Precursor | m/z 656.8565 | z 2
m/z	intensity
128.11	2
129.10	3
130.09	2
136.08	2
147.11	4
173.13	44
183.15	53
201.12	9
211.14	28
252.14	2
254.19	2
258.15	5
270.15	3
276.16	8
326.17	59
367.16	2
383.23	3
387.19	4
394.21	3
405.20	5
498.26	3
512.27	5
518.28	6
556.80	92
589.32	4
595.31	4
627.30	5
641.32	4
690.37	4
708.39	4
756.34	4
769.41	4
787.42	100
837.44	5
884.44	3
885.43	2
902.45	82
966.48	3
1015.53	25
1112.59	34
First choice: SIPLDPTALEEK
Chance of being right: 99%
Monoisotopic mass: 1311.6922 Da
Error: +4.8 ppm
Source protein: Synaptotagmin-12 (SYT12, Q8IV01)
Residues: 222-233
Assignments: 129.10 = y1-H2O, 130.09 = y1-NH3, 147.11 = y1, 173.13 = a2, 183.15 = IP-CO internal, 201.12 = b2, 211.14 = IP internal, 252.14 = PTA-H2O internal, 258.15 = y2-H2O, 270.15 = PTA internal, 276.16 = y2, 326.17 = PLD internal, 383.23 = PTAL internal, 387.19 = y3-H2O, 394.21 = y7++, 405.20 = y3, 512.27 = PTALE internal, 518.28 = y4, 556.80 = y10++, 589.32 = y5, 595.31 = PLDPTA internal, 641.32 = PTALEE internal, 690.37 = y6, 769.41 = y7-H2O, 787.42 = y7, 884.44 = y8-H2O, 885.43 = y8-NH3, 902.45 = y8, 1015.53 = y9, 1112.59 = y10

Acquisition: Sample: Homo sapiens. MS/MS fragmentation: HCD.